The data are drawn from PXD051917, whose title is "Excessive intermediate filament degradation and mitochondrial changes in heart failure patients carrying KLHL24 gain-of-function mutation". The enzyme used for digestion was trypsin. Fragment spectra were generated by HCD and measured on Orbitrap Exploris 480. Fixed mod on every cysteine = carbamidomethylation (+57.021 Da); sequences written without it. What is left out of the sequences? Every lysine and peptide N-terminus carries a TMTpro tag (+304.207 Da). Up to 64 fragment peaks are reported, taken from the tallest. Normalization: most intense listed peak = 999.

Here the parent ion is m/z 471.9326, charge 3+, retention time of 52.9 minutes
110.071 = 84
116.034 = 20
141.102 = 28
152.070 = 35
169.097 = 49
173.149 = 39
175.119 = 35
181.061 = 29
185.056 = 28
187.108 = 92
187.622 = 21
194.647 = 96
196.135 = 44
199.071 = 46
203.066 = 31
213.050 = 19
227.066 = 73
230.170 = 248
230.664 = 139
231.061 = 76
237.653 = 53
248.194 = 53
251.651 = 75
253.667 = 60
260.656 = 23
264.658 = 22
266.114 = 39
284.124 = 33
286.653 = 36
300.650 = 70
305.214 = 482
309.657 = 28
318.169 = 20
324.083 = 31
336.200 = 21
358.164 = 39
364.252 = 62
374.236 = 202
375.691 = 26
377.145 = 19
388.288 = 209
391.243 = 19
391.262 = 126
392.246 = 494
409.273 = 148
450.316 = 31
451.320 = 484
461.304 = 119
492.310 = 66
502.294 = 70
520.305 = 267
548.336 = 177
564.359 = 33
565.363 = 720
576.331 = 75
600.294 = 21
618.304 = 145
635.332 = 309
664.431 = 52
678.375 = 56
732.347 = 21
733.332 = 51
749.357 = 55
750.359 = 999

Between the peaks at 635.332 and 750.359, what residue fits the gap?
Here the gap is 115.027, a match for aspartate (D) with its residue mass of 115.027.

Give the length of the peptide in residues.
The peptide is 7 residues long.

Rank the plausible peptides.
* SQDDVNK (confidence 99%)

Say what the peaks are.
750.359 [b4], 565.363 [y2], 392.246 [b1], 451.320 [y1], 305.214 [intact tag], 635.332 [b3], 520.305 [b2], 548.336 [y2-NH3], 618.304 [b3-NH3], 231.061 [int DD], 502.294 [b2-H2O], 492.310 [a2], 364.252 [a1], 664.431 [y3], 733.332 [b4-NH3], 203.066 [int DD-CO], 732.347 [b4-H2O]

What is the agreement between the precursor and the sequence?
Error +0.2 ppm vs. calculated m/z 471.9325.

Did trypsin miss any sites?
Missed sites: 0.

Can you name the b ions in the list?
b1, b2, b3 and b4.

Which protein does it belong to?
Collagen alpha-1(XIV) chain (COL14A1, Q05707), residues 1146 to 1152.